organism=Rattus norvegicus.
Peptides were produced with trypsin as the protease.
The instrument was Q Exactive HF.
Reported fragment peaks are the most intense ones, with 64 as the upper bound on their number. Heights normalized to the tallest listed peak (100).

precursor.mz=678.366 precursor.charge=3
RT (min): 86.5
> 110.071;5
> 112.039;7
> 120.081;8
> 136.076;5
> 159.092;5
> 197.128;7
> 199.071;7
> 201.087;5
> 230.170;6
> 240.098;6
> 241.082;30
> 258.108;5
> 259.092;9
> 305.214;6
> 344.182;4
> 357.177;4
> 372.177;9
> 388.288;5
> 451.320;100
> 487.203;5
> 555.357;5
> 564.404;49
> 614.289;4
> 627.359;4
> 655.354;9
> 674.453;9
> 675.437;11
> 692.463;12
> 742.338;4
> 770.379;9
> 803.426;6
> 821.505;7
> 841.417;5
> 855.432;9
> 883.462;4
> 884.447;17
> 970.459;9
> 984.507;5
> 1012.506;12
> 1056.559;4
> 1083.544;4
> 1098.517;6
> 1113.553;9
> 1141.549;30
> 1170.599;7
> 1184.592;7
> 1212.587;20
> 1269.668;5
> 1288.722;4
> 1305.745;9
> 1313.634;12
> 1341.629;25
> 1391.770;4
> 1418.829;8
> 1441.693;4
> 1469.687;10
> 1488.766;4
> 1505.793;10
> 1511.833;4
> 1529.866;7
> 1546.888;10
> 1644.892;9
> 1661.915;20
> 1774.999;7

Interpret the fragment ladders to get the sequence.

Since the precursor at m/z 678.366 has charge 3+, its neutral mass is 2032.076 Da.

We read the y series from the C-terminus, starting from water plus a proton (19.018):
y1 451.320: +432.302 = K(+304.21)
y2 564.404: +113.084 = L/I
y3 692.463: +128.059 = Q
y4 821.505: +129.042 = E
y(n) 1305.745: +484.240 = a gap, not read here
y(n) 1418.829: +113.084 = L/I
y(n) 1546.888: +128.059 = Q
y(n) 1661.915: +115.027 = D
y(n) 1774.999: +113.084 = L/I
From the last y ion to the whole peptide (MH+): 258.08 = a mass that would fit E + E

Beginning at a proton (1.007), read the b ions from the N-terminus:
b2 259.092: +258.085 = a mass that would fit E + E
b3 372.177: +113.085 = L/I
b4 487.203: +115.026 = D
b(n) 884.447: +397.244 = a gap, not read here
b(n) 1012.506: +128.059 = Q
b(n) 1141.549: +129.043 = E
b(n) 1212.587: +71.038 = A
b(n) 1341.629: +129.042 = E
b(n) 1469.687: +128.058 = Q
The last b ion falls 545.39 short of MH+ minus water, which corresponds to a gap consistent with K(+304.21) + L/I

Across the two ladders, b 884.447 to the complement of y 1305.745: 156.10 = R

Result: [gap 258.085]LDQLRQEAEQLK[+304.2071], incomplete where a mass is shown. L is written for L/I.

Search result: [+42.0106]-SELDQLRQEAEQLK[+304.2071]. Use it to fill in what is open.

[+42.0106]-SE accounts for the 258.085 gap (calc. 258.085).
The whole peptide comes to 2032.076 Da, against 2032.076 measured.

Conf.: confident
Assignments:
451.320,y1
564.404,y2
692.463,y3
821.505,y4
1305.745,y8
1418.829,y9
1546.888,y10
1661.915,y11
1774.999,y12
259.092,b2
372.177,b3
487.203,b4
884.447,b7
1012.506,b8
1141.549,b9
1212.587,b10
1341.629,b11
1469.687,b12
674.453,y3-H2O
675.437,y3-NH3
1288.722,y8-NH3
1529.866,y10-NH3
1644.892,y11-NH3
241.082,b2-H2O
344.182,a3
984.507,a8
1113.553,a9
1184.592,a10
1313.634,a11
1441.693,a12
201.087,int. EA
240.098,int. QE-H2O
258.108,int. QE
357.177,int. LDQ
305.214,intact tag